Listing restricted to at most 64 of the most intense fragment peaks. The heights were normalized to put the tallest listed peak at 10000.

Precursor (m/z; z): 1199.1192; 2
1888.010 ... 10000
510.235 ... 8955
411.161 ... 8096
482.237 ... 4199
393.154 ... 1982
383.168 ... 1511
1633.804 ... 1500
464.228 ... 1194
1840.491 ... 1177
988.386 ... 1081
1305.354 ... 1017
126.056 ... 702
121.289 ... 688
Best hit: ESGHVPIILTGDFNSTPDSAVIK
How sure: 0.60
Runners-up: nothing close
Neutral mass: 2396.224 Da
Annotation: y18 (1888.010), b4 (411.161), b5 (510.235), b4-18 (393.154), a4 (383.168), a5 (482.237)

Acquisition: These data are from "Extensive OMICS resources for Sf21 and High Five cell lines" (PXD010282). The study's record names Spodoptera frugiperda and Trichoplusia ni. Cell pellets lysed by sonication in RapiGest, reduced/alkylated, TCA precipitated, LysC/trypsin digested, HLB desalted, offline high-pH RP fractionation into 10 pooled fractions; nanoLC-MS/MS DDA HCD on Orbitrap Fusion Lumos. Conditions of this sample: strain: High Five; material: cells; extract: tryptic peptides, high pH reversed-phase prefractionated; method: MaxQuant Andromeda peak list, HCD FTMS. Proteins were proteolysed with trypsin. Processing: isotope clusters collapsed and converted to charge 1; other peaks left as measured.